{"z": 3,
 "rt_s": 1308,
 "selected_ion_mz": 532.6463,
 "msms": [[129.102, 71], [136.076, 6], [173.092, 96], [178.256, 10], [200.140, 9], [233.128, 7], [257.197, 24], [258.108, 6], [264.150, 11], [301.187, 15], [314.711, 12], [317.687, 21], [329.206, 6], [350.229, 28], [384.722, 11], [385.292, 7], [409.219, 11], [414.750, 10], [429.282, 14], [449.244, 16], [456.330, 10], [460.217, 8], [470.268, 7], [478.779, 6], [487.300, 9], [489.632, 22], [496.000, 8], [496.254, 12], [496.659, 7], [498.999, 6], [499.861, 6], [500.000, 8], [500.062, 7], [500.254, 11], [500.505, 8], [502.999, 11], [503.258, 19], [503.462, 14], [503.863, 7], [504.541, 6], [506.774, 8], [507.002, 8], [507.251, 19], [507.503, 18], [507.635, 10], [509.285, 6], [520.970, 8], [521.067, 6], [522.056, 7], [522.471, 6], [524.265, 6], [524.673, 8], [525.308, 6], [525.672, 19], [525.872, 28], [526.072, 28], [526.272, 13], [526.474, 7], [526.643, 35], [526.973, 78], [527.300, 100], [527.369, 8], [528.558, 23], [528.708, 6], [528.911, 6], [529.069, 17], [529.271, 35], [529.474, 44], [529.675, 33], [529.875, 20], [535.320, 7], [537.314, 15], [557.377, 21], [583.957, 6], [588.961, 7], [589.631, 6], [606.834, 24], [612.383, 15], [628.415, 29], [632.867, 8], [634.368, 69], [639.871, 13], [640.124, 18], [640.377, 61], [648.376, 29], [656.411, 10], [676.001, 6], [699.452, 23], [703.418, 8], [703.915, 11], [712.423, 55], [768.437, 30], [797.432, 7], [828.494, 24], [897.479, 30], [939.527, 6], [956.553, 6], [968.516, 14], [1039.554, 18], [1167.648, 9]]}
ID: ERIQIQEAAKKKPG
Confidence: 0.99
Modified residues: none
Matched intensity: 46%
Source protein: Testican-2 (SPOCK2, Q92563)
Position in protein: 318-331
Organism: Homo sapiens
Ion assignments:
* 173.092 = y2
* 301.187 = y3
* 429.282 = y4
* 557.377 = y5
* 628.415 = y6
* 314.711 = y6 2+
* 699.452 = y7
* 350.229 = y7 2+
* 828.494 = y8
* 414.750 = y8 2+
* 956.553 = y9
* 478.779 = y9 2+
* 535.320 = y10 2+
* 489.632 = y13 3+
* 264.150 = b4 2+
* 640.377 = b5
* 768.437 = b6
* 384.722 = b6 2+
* 897.479 = b7
* 449.244 = b7 2+
* 968.516 = b8
* 1039.554 = b9
* 1167.648 = b10
* 648.376 = b11 2+
* 712.423 = b12 2+
* 939.527 = y9-NH3
* 470.268 = y9-NH3 2+
* 509.285 = b4-H2O
* 703.418 = b12-H2O 2+
* 703.915 = b12-NH3 2+
* 612.383 = a5
* 526.643 = parent-H2O 3+
* 526.973 = parent-NH3 3+
* 200.140 = internal-AK
* 257.197 = internal-KK
* 258.108 = internal-QE
* 385.292 = internal-KKK
* 456.330 = internal-AKKK

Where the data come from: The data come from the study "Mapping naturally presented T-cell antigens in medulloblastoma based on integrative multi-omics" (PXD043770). In terms of species, the sample is from Homo sapiens. A protease was not used on the sample before the peptides were measured. Peptides were fragmented with HCD and the spectra were recorded on Orbitrap Fusion Lumos.